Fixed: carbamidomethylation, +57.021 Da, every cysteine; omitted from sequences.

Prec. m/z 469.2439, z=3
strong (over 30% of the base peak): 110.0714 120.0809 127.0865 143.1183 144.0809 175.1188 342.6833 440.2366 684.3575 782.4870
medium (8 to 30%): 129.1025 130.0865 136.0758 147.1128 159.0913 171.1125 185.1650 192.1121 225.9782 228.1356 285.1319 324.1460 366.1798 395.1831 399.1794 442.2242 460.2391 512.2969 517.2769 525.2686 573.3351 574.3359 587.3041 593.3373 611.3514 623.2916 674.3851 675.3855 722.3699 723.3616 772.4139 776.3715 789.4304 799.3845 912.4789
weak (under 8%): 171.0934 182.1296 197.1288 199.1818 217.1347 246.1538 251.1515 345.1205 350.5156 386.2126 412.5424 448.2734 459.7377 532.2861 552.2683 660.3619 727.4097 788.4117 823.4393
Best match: VAWHIDPFGHAR
Conf.: 0.99
Other possibilities: -
Mods: none
Error: +3.4 ppm
Cleavages seen: 10 of 11
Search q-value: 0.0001
Precursor neutral mass: 1404.710 Da
Residues whose order the peaks leave open: V1-A2
Peaks accounted for:
- y_1, 175.1188
- y_2, 246.1538
- y_3++, 192.1121
- y_4, 440.2366
- y_5, 587.3041
- y_6, 684.3575
- y_6++, 342.6833
- y_7, 799.3845
- y_8, 912.4789
- y_9++, 525.2686
- y_9+++, 350.5156
- y_10+++, 412.5424
- b_2, 171.1125
- b_6, 722.3699
- a_2, 143.1183
- HI internal, 251.1515
- WH internal, 324.1460
- HID internal, 366.1798
- AWH internal, 395.1831
- imm. H, 110.0714
- imm. F, 120.0809
- imm. W, 159.0913

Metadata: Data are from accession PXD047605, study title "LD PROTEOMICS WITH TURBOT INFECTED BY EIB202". Biological source: Scophthalmus maximus. Enzyme used for proteolysis: trypsin. Spectra were recorded on Q Exactive HF using HCD fragmentation.